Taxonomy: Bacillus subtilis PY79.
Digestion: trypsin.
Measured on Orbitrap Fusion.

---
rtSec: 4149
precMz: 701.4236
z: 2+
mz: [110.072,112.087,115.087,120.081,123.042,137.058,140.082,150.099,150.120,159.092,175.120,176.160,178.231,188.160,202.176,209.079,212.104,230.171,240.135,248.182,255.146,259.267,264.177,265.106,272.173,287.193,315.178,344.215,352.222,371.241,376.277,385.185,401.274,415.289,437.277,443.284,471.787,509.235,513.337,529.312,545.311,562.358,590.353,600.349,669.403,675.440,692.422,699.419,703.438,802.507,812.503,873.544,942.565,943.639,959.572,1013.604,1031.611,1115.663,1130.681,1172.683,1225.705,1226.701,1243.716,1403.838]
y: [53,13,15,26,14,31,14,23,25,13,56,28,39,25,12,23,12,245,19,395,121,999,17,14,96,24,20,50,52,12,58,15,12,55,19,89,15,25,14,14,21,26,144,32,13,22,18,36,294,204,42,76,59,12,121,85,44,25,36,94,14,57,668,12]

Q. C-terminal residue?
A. R, arginine.

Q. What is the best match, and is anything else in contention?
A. (tmt)-GGVFLVASAVPR (prob. 0.99)

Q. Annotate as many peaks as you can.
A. 112.087 imm(R-NH3); 120.081 imm(F); 175.120 y1+; 230.171 tag ion; 255.146 y2-NH3+; 272.173 y2+; 287.193 b1+; 344.215 b2+; 371.241 y3+; 415.289 a3+; 443.284 b3+; 529.312 y5+; 562.358 a4+; 590.353 b4+; 600.349 y6+; 675.440 a5+; 692.422 precursor-H2O++; 699.419 y7+; 703.438 b5+; 802.507 b6+; 812.503 y8+; 873.544 b7+; 942.565 b8-H2O+; 959.572 y9+; 1013.604 b9-H2O+; 1031.611 b9+; 1115.663 y11+; 1130.681 b10+

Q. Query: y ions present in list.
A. y1, y2, y3, y5, y6, y7, y8, y9 and y11.